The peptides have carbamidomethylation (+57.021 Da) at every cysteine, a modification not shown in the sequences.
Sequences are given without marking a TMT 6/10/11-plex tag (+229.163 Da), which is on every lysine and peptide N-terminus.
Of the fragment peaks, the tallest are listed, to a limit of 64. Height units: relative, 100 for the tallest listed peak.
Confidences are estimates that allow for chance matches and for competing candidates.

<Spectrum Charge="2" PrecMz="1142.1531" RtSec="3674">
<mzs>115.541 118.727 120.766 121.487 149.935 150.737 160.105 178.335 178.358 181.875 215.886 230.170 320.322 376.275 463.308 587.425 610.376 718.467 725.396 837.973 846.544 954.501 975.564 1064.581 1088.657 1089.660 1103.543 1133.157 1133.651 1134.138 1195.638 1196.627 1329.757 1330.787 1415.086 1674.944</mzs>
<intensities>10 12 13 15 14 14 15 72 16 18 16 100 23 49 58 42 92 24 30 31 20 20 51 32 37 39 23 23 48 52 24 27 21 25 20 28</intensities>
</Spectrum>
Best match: KMQELLQTQDFSK (0.99)
Mods: only the fixed ones | Molecular formula: C93[13C]12H174N21[15N]3O29S | Monoisotopic mass: 2282.2913 Da | Mass error: +0.2 ppm | Organism: Homo sapiens | Measured neutral mass: 2282.292 Da | Order not fixed by the main ion series: L6-Q7, T8-Q9
What each peak is: 230.170 tag ion, 376.275 y_1, 463.308 y_2, 587.425 b_1, 610.376 y_3, 718.467 b_2, 725.396 y_4, 846.544 b_3, 954.501 y_6, 975.564 b_4, 1088.657 b_5, 1089.660 b_5+i, 1133.157 precursor-18(2+), 1133.651 precursor-17(2+), 1195.638 y_8

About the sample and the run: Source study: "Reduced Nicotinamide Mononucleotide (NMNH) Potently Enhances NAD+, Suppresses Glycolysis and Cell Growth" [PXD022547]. Organism(s): Homo sapiens. Sample details: material: cultured cells. Digest: trypsin. The instrument was Orbitrap Fusion Lumos, and the fragmentation method was HCD.